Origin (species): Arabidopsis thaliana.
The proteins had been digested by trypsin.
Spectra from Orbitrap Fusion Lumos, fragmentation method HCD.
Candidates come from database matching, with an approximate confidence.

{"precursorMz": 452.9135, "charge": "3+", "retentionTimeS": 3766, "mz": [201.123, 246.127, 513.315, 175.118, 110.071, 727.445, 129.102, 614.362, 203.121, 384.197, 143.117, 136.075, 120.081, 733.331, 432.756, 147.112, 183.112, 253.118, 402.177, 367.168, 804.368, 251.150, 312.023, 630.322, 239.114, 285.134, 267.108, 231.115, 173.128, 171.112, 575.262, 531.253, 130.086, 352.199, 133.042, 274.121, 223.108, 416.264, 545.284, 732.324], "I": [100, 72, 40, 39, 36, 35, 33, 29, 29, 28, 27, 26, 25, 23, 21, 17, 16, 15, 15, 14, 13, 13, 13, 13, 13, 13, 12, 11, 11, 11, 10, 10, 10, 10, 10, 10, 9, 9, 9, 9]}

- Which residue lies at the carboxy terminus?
  Arginine (R).

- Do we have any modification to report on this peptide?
  No, none.

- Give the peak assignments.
  201.123: a2
513.315: y4
175.118: y1
110.071: H immonium
727.445: y6
614.362: y5
136.075: Y immonium
432.756: y7^2
402.177: int. YTH
352.199: int. THL
416.264: y3

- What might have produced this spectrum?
  1. DLYTHLTPIQR (99%)

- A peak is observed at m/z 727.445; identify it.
  That's y6 at m/z 727.445, in other words the last 6 residues (LTPIQR), charge 1+.